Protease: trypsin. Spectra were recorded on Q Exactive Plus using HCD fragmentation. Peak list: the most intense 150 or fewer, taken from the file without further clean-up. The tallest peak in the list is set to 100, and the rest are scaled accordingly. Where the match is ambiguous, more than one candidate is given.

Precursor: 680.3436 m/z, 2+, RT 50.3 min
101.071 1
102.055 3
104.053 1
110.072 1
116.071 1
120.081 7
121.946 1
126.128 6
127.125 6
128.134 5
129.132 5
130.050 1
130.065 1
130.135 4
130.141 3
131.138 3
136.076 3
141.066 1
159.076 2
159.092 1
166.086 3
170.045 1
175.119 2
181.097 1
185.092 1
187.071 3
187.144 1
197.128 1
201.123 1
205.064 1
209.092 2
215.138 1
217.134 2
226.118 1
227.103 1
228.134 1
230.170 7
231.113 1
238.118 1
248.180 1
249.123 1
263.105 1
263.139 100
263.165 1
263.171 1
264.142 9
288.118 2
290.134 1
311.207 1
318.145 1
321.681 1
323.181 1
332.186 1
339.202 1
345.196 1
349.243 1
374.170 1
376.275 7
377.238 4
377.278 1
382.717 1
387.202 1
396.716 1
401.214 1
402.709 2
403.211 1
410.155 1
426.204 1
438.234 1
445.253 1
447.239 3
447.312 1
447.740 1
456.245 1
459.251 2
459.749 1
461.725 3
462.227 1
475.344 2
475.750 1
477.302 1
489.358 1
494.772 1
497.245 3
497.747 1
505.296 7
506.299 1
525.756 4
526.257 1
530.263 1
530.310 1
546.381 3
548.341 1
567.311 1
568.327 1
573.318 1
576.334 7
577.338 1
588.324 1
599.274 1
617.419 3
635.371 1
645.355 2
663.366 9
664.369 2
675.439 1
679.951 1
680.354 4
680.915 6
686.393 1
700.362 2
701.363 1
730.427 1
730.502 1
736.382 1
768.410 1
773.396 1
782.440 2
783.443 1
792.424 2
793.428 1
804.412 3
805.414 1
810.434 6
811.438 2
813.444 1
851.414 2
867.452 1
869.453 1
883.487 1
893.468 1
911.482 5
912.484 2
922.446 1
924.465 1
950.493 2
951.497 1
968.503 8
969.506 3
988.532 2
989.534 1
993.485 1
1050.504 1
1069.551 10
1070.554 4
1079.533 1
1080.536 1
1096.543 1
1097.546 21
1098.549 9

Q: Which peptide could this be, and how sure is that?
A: (+229.16)-FQASFTGEPF [99%]

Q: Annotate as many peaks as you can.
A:
imm. Q: 101.071
imm. E: 102.055
imm. F: 120.081
tag reporter: 126.128
tag reporter: 127.125
tag reporter: 128.134
tag reporter: 129.132
tag reporter: 130.135
tag reporter: 130.141
tag reporter: 131.138
int(AS-H2O): 141.066
int(AS): 159.076
y1+: 166.086
int(GE): 187.071
int(EP-H2O): 209.092
int(EP): 227.103
intact tag: 230.170
int(FT-H2O): 231.113
int(FT): 249.123
y2+: 263.139
y2+ isotope: 264.142
int(TGE): 288.118
a1+: 349.243
y3-H2O+: 374.170
b1+: 377.238
a2+: 477.302
b2+: 505.296
b2+ isotope: 506.299
a3+: 548.341
b3+: 576.334
b3+ isotope: 577.338
a4+: 635.371
b4-H2O+: 645.355
b4+: 663.366
b4+ isotope: 664.369
a5+: 782.440
a5+ isotope: 783.443
b5-H2O+: 792.424
b5-H2O+ isotope: 793.428
b5+: 810.434
b5+ isotope: 811.438
a6+: 883.487
b6-H2O+: 893.468
b6+: 911.482
b6+ isotope: 912.484
b7-H2O+: 950.493
b7-H2O+ isotope: 951.497
b7+: 968.503
b7+ isotope: 969.506
a8+: 1069.551
a8+ isotope: 1070.554
b8-H2O+: 1079.533
b8-H2O+ isotope: 1080.536
b8+: 1097.546
b8+ isotope: 1098.549

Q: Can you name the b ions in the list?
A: b1, b2, b3, b4, b5, b6, b7 and b8.

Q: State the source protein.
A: Anthranilate synthase component I family protein (DQK91_05025, A0A6P1ZKA9), residues 224 to 233.